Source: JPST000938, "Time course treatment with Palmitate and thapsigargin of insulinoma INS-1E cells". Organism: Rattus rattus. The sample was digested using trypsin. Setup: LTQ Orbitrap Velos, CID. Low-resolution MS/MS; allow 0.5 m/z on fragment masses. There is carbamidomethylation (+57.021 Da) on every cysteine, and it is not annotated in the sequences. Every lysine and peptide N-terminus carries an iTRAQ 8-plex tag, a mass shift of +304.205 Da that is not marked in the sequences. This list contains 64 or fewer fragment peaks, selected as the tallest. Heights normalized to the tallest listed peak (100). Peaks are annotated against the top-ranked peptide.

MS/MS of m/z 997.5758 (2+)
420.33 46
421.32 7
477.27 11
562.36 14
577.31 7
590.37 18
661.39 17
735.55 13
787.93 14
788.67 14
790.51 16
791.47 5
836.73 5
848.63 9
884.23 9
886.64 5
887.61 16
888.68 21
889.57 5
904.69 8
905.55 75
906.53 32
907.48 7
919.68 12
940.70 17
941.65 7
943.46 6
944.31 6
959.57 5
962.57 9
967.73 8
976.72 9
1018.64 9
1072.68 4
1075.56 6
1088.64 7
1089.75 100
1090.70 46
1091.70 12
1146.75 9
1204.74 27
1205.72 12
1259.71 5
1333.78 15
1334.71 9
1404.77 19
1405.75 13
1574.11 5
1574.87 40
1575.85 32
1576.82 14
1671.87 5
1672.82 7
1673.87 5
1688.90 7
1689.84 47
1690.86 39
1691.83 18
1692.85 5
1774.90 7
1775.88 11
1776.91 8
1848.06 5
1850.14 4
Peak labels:
420.33	b1
421.32	b1 13C
477.27	b2
562.36	a3
590.37	b3
661.39	b4
735.55	y3
787.93	y12++
790.51	b5
791.47	b5 13C
848.63	y4
887.61	b6-H2O
905.55	b6
906.53	b6 13C
919.68	y5
959.57	y6-NH3
976.72	y6
1018.64	b7
1072.68	y7-NH3
1075.56	b8
1089.75	y7
1090.70	y7 13C
1146.75	b9
1204.74	y8
1205.72	y8 13C
1259.71	b10
1333.78	y9
1334.71	y9 13C
1404.77	y10
1405.75	y10 13C
1574.87	y12
1575.85	y12 13C
Best candidate: DGLAEDLGALKQR
Est. probability: 99%
Could also be: none in contention
Monoisotopic mass: 1993.1418 Da
Error: -2.4 ppm
Cleavages seen: 10 of 12
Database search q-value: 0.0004
Precursor neutral mass: 1993.137 Da
Order not shown by the fragments: K11-R13